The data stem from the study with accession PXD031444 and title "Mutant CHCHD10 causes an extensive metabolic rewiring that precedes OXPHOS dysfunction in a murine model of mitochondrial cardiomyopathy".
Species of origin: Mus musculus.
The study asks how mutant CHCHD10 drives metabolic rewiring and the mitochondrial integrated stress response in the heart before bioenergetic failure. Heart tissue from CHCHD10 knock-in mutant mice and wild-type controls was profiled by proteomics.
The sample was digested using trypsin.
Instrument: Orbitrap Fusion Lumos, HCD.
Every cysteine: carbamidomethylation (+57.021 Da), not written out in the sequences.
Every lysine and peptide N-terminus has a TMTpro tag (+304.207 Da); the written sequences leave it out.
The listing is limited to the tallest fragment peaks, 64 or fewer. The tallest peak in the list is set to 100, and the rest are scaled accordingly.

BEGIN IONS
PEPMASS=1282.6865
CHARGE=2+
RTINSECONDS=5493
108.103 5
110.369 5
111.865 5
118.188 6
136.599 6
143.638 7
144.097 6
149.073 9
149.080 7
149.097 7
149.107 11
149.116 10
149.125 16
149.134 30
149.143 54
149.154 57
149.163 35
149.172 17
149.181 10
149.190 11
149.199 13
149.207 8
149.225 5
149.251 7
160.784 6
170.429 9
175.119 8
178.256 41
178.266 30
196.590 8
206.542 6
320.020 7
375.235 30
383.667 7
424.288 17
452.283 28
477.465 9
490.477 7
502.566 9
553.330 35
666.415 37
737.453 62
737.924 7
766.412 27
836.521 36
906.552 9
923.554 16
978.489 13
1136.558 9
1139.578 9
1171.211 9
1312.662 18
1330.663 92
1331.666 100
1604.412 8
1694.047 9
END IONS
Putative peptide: FTLAVSPVDPPGTPDYIDVTR - almost certain
PTMs: only the fixed ones; Error: +3.5 ppm; Explained intensity: 49%; Bonds covered: 12 of 20; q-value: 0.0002; Precursor neutral mass: 2563.358 Da
Interpreted peaks:
175.119 → y(1)
375.235 → y(3)
424.288 → a(1)
452.283 → b(1)
553.330 → b(2)
666.415 → b(3)
737.453 → b(4)
766.412 → y(6)
836.521 → b(5)
923.554 → b(6)
978.489 → y(8)
1136.558 → y(10)
1312.662 → y(12)-18
1330.663 → y(12)
1331.666 → y(12) isotope